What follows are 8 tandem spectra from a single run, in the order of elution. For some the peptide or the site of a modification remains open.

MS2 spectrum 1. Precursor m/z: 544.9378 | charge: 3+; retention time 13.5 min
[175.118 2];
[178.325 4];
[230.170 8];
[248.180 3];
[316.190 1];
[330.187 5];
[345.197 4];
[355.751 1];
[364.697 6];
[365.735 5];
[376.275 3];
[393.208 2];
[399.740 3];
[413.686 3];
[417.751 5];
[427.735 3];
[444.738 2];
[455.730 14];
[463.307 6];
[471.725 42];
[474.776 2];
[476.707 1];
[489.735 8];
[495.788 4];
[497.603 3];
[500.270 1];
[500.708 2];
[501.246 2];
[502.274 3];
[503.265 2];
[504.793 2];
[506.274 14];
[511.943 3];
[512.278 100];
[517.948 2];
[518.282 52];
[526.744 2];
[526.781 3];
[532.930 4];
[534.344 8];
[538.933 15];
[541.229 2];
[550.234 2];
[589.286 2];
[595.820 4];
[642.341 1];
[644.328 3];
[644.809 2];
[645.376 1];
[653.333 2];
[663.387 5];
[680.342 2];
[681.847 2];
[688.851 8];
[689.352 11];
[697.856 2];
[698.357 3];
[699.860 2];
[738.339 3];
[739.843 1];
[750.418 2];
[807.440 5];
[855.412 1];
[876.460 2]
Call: (tmt)-DGTRS(ph)GSEASK(tmt) - very strong, 99%
Error: -0.4 ppm; Bonds covered: 9 of 10; Species: Mus musculus; Order not fixed by the main ion series: G2-T3
Peak labels: 230.170 cleaved tag | 330.187 b4 2+ | 345.197 b1 | 364.697 b5-H3PO4 2+ | 376.275 y1 | 393.208 b6-H3PO4 2+ | 413.686 b5 2+ | 463.307 y2 | 476.707 b7-H2O 2+ | 501.246 b8-H3PO4 2+ | 503.265 b3 | 512.278 p-H3PO4 3+ | 534.344 y3 | 538.933 p-H2O 3+ | 541.229 b8-H2O 2+ | 550.234 b8 2+ | 595.820 y10-H3PO4 2+ | 642.341 b4-NH3 | 644.809 y10 2+ | 645.376 y4-H2O | 663.387 y4 | 750.418 y5 | 807.440 y6 | 876.460 y7-H3PO4

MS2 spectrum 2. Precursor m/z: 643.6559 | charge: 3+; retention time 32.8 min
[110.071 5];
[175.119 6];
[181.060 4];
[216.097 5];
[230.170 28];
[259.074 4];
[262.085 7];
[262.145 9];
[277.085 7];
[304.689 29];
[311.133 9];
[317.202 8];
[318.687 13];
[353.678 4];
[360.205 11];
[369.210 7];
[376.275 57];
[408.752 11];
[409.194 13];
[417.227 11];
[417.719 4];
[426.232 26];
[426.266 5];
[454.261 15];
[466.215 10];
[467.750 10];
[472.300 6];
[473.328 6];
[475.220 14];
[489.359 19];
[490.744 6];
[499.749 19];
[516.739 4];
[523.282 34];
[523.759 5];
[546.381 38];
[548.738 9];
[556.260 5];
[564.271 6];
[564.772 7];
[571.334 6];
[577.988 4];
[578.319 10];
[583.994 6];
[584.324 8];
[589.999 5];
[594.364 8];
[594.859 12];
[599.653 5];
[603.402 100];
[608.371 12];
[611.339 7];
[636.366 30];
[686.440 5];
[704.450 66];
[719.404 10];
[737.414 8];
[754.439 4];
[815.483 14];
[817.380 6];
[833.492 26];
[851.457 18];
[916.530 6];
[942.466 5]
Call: (tmt)-SHS(ph)ITNM(ox)ETGGLK(tmt) - very strong, 99%
Error: -1.1 ppm; Bonds covered: 10 of 12; Species: Mus musculus; Order not fixed by the main ion series: I4-N6
Peak labels: 110.071 immonium H | 216.097 internal-TN | 230.170 cleaved tag | 259.074 internal-M(ox)E-H2O | 262.085 internal-NM(ox) | 262.145 b3-H3PO4 2+ | 277.085 internal-M(ox)E | 311.133 b3 2+ | 317.202 b1 | 318.687 b4-H3PO4 2+ | 369.210 b5-H3PO4 2+ | 376.275 y1 | 409.194 b5-H2O 2+ | 426.232 b6-H3PO4 2+ | 426.266 a2 | 454.261 b2 | 466.215 b6-H2O 2+ | 475.220 b6 2+ | 489.359 y2 | 499.749 b7-H3PO4 2+ | 523.282 b3-H3PO4 | 546.381 y3 | 548.738 b7 2+ | 564.271 b8-H3PO4 2+ | 564.772 b8-H3PO4 2+ isotope | 603.402 y4 | 636.366 b4-H3PO4 | 686.440 y5-H2O | 704.450 y5 | 737.414 b5-H3PO4 | 815.483 y6-H2O | 817.380 b5-H2O | 833.492 y6 | 851.457 b6-H3PO4 | 916.530 y7-CH4SO

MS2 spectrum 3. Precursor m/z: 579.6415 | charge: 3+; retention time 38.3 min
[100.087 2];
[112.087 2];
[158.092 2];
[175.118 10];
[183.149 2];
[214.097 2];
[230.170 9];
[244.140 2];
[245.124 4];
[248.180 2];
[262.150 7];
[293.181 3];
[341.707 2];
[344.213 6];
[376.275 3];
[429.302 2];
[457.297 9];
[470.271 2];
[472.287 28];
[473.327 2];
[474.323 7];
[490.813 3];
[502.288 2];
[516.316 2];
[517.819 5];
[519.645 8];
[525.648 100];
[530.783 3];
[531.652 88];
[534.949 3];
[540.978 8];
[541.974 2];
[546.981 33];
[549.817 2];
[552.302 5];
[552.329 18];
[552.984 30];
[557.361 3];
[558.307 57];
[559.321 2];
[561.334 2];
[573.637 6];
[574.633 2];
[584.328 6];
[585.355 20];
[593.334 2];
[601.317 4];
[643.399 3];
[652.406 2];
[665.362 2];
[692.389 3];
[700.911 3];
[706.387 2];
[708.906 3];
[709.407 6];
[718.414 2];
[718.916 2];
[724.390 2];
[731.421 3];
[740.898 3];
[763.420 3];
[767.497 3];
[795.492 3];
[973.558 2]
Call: (tmt)-NLQPLM(ox)RS(ph)PISR - very strong, 99%
Error: +1.1 ppm; Bonds covered: 8 of 11; Species: Mus musculus; Order not fixed by the main ion series: P4-L5, M6-R7, P9-I10
Peak labels: 112.087 immonium R-NH3 | 158.092 y1-NH3 | 175.118 y1 | 230.170 cleaved tag | 244.140 y2-H2O | 245.124 y2-NH3 | 262.150 y2 | 344.213 b1 | 429.302 a2 | 457.297 b2 | 472.287 y4 | 546.981 p-H3PO4 3+ | 549.817 b7 2+ | 557.361 a3 | 558.307 p-CH4SO 3+ | 573.637 p-H2O 3+ | 584.328 b8-H3PO4 2+ | 585.355 b3 | 767.497 a5 | 795.492 b5

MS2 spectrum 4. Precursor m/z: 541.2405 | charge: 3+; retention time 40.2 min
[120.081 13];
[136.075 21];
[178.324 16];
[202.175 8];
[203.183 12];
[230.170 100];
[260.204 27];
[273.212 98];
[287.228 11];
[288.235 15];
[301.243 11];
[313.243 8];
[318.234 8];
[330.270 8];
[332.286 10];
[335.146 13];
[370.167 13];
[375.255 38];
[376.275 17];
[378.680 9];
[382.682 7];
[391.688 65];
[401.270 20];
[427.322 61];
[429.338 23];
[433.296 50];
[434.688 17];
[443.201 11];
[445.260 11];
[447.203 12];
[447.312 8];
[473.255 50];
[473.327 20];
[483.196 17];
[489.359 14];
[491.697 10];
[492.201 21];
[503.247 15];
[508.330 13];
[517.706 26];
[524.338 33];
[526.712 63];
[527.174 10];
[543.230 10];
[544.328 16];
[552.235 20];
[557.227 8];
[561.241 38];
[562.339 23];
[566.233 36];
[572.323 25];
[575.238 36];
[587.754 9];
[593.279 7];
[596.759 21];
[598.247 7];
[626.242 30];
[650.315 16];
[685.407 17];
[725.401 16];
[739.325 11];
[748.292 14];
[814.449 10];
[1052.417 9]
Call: (tmt)-NEPMGS(ph)S(ph)GPK(tmt) - strong, 85%
Error: -1.8 ppm; Bonds covered: 4 of 9; Species: Mus musculus; Order not fixed by the main ion series: N1-E2, M4-G8
Peak labels: 230.170 cleaved tag | 376.275 y1 | 445.260 a2 | 473.255 b2 | 473.327 y2 | 517.706 y7-H2O 2+ | 526.712 y7 2+ | 566.233 y8-H2O 2+ | 575.238 y8 2+ | 1052.417 y7

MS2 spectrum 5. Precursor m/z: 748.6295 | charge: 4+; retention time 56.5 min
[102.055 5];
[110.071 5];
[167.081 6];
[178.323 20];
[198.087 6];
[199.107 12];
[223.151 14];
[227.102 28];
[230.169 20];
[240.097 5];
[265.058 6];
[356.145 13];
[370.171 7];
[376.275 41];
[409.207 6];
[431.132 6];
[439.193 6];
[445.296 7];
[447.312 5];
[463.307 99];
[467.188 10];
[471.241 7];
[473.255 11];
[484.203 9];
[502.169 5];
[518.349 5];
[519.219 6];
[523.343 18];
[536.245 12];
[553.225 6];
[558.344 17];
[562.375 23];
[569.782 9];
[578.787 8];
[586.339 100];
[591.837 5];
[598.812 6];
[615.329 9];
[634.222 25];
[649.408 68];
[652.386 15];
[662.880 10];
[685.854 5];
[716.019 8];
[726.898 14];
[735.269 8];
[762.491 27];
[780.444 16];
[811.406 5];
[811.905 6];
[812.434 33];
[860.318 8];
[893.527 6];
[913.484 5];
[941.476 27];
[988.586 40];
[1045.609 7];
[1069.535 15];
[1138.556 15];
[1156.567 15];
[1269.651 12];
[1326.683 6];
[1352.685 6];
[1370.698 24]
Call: (tmt)-EGGLPEEQSLTPS(ph)PSANPEISVSK(tmt) - moderate, 80%; else (tmt)-EGGLPEEQSLTPSPS(ph)ANPEISVSK(tmt) - very weak, 20%
The fragments leave the site open.
Species: Mus musculus
Peak labels (first sequence): 102.055 immonium E | 199.107 internal-TP | 223.151 y2-H2O 2+ | 227.102 internal-PE | 230.169 cleaved tag | 265.058 internal-PS(ph) | 356.145 internal-PEE | 370.171 internal-PSAN | 376.275 y1 | 445.296 y2-H2O | 463.307 y2 | 473.255 b3 | 484.203 internal-PEEQ | 558.344 a4 | 562.375 y3 | 586.339 b4 | 634.222 internal-PS(ph)PSAN | 649.408 y4 | 762.491 y5 | 811.406 y13 2+ | 811.905 y13 2+ isotope | 812.434 b6 | 913.484 a7 | 941.476 b7 | 988.586 y7 | 1069.535 b8 | 1138.556 b9-H2O | 1156.567 b9 | 1269.651 b10 | 1352.685 b11-H2O | 1370.698 b11

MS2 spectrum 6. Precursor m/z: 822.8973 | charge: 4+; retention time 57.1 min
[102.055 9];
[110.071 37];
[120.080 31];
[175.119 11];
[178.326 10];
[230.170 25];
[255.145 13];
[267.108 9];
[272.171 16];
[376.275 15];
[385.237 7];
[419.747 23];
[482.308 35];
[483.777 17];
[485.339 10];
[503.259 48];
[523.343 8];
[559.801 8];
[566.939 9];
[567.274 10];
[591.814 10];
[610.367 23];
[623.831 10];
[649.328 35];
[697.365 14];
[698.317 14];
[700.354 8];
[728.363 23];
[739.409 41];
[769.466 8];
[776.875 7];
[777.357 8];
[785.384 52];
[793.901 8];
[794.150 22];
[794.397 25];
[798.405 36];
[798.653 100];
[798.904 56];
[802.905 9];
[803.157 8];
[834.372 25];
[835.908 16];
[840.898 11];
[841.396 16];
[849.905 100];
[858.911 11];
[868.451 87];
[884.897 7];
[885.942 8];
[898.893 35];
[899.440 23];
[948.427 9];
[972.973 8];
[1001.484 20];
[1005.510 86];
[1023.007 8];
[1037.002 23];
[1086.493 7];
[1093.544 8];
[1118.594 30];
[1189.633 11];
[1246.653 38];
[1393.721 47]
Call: (tmt)-VRHFS(ph)QSEDTGNEVFGALHEEQPLPR - very strong, 98%
Error: +1.1 ppm; Bonds covered: 17 of 25; Species: Mus musculus; Order not fixed by the main ion series: V1-R2, H3-F4, S5-D9, T10-G11, P23-L24
Peak labels: 102.055 immonium E | 110.071 immonium H | 120.080 immonium F | 175.119 y1 | 230.170 cleaved tag | 255.145 y2-NH3 | 267.108 internal-HE | 272.171 y2 | 385.237 b4 2+ | 419.747 b5-H3PO4 2+ | 482.308 y4 | 483.777 b6-H3PO4 2+ | 485.339 b2 | 503.259 y8 2+ | 559.801 y9 2+ | 567.274 b7-H2O 2+ | 591.814 b8-H3PO4 2+ | 610.367 y5 | 623.831 y11 2+ | 649.328 b9-H3PO4 2+ | 697.365 y12 2+ | 698.317 b9 2+ | 728.363 b11-H3PO4 2+ | 739.409 y6 | 769.466 b4 | 777.357 b11 2+ | 785.384 b12-H3PO4 2+ | 798.405 p-H3PO4 4+ | 798.653 p-H3PO4 4+ isotope | 798.904 p-H3PO4 4+ 2nd isotope | 802.905 y14-NH3 2+ | 834.372 b12 2+ | 849.905 b13-H3PO4 2+ | 868.451 y7 | 898.893 b13 2+ | 899.440 b14-H3PO4 2+ | 948.427 b14 2+ | 972.973 b15-H3PO4 2+ | 1001.484 b16-H3PO4 2+ | 1005.510 y8 | 1037.002 b17-H3PO4 2+ | 1093.544 b18-H3PO4 2+ | 1118.594 y9 | 1189.633 y10 | 1246.653 y11 | 1393.721 y12

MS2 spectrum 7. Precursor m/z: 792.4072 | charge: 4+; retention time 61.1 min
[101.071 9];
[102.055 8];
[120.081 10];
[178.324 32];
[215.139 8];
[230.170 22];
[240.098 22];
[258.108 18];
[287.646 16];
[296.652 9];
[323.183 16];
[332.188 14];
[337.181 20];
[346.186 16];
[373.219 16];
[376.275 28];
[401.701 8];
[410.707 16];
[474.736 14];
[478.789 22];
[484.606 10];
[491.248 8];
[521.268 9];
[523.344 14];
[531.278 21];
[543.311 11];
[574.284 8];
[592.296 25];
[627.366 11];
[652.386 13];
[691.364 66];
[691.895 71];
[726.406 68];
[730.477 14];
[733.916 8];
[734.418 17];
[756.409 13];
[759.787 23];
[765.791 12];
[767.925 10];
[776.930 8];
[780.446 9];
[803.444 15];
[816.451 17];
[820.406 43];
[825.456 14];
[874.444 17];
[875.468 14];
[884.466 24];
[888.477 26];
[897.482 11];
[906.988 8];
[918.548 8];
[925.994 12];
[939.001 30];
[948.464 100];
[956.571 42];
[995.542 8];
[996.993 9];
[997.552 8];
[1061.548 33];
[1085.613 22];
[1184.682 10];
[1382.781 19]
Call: (tmt)-NM(ox)TVEQLLTGSPTS(ph)PTVEPEK(tmt)PTR - very strong, 98%
Error: -1.2 ppm; Bonds covered: 14 of 23; Species: Mus musculus; Order not fixed by the main ion series: N1-M2, T9-S11, P12-S14, P15-T16, P19-E20, P22-R24
Peak labels: 101.071 immonium Q | 102.055 immonium E | 215.139 internal-LT | 230.170 cleaved tag | 240.098 internal-EQ-H2O | 258.108 internal-EQ | 373.219 y3 | 478.789 y6 2+ | 491.248 b2 | 543.311 y7 2+ | 574.284 b3-H2O | 592.296 b3 | 627.366 b4-CH4SO | 691.364 b4 | 691.895 y10 2+ | 726.406 y11-H3PO4 2+ | 730.477 y4 | 756.409 b5-CH4SO | 776.930 y12-H3PO4 2+ | 820.406 b5 | 825.456 y13-H3PO4 2+ | 874.444 y13 2+ | 884.466 b6-CH4SO | 897.482 y15-H3PO4 2+ | 948.464 b6 | 956.571 y6 | 996.993 y16 2+ | 997.552 b7-CH4SO | 1061.548 b7 | 1085.613 y7 | 1184.682 y8 | 1382.781 y10

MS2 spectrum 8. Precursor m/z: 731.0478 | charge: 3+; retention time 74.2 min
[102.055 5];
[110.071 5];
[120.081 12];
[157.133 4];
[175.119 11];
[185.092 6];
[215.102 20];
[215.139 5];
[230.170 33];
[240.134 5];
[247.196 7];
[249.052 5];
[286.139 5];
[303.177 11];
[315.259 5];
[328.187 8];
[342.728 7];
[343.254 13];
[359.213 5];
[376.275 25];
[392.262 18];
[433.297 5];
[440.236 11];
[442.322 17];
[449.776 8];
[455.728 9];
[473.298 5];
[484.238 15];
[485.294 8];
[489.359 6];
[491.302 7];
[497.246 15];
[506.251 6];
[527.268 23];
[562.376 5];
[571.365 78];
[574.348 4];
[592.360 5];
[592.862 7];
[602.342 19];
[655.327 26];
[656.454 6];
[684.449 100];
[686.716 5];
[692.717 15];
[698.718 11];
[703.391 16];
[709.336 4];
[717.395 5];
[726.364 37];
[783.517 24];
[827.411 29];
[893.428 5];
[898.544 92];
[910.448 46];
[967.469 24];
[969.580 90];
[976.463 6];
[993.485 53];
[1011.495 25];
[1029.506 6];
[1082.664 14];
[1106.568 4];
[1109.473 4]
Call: (tmt)-IVEIVDAITT(ph)TAQSHQR - strong, 90%; else (tmt)-IVEIVDAITTT(ph)AQSHQR - very weak, 5%
The fragments leave the site open.
Error: -1.5 ppm; Bonds covered: 15 of 16; Species: Mus musculus; Order not fixed by the main ion series: T9-T10
Peak labels (first sequence): 102.055 immonium E | 110.071 immonium H | 175.119 y1 | 215.102 internal-VD | 215.139 internal-IT | 230.170 cleaved tag | 286.139 internal-VDA | 303.177 y2 | 315.259 a1 | 328.187 internal-IVD | 343.254 b1 | 440.236 y3 | 442.322 b2 | 455.728 y8-H3PO4 2+ | 506.251 y9-H3PO4 2+ | 527.268 y4 | 571.365 b3 | 655.327 y5 | 656.454 a4 | 684.449 b4 | 709.336 y6-NH3 | 726.364 y6 | 783.517 b5 | 827.411 y7 | 898.544 b6 | 910.448 y8-H3PO4 | 969.580 b7 | 1011.495 y9-H3PO4 | 1082.664 b8 | 1109.473 y9

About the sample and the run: The specimen is from Mus musculus. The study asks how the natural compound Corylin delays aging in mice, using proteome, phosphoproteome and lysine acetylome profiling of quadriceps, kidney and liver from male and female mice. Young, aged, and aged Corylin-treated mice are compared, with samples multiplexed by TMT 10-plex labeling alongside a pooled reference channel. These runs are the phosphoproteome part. Conditions of this sample: strain: C57BL/6J; material: quadriceps muscle; extract: TiO2 phosphopeptide enrichment (acetyl-lysine flow-through); sex: female; mixed groups: young, aged, aged + Corylin, pooled reference. The digestion used trypsin. The data come from Orbitrap Fusion Lumos.